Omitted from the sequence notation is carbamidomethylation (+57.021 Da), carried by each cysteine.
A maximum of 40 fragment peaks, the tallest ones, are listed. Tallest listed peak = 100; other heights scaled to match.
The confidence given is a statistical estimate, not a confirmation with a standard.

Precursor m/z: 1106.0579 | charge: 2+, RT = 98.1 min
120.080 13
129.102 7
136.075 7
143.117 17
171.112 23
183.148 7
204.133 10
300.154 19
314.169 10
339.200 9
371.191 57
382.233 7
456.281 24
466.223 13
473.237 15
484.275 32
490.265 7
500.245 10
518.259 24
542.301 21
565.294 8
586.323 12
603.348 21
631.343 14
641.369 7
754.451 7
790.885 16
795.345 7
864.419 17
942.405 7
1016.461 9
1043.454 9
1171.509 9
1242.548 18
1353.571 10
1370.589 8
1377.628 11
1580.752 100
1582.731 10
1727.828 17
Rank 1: GIEALFPIQAQTFDDVFDGK
ID confidence: 99%
Chemical formula: C102H151N23O32
Bonds covered: 14 of 19
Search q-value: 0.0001
Peak annotations: 204.133 -> y_2 | 466.223 -> y_4 | 565.294 -> y_5 | 795.345 -> y_7 | 942.405 -> y_8 | 1043.454 -> y_9 | 1171.509 -> y_10 | 1242.548 -> y_11 | 1370.589 -> y_12 | 1580.752 -> y_14 | 790.885 -> y_14²⁺ | 1727.828 -> y_15 | 864.419 -> y_15²⁺ | 171.112 -> b_2 | 300.154 -> b_3 | 371.191 -> b_4 | 484.275 -> b_5 | 631.343 -> b_6 | 129.102 -> y_1-H2O | 1353.571 -> y_12-NH3 | 143.117 -> a_2 | 456.281 -> a_5 | 603.348 -> a_6 | 314.169 -> internal IEA | 339.200 -> internal PIQ | 120.080 -> immonium F

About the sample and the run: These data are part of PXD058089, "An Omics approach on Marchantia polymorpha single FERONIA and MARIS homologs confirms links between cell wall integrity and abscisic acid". Source species: Marchantia polymorpha. Recorded for this sample: run type: fraction series; material: thallus with rhizoids; pooled conditions: Tak-1, Tak-2, Mpfer-1, Mpmri-1; extract: strong cation exchange fractionation; fraction: SCX fraction 7. The sample was digested using trypsin. MS instrument: Q Exactive Plus | fragmentation: HCD.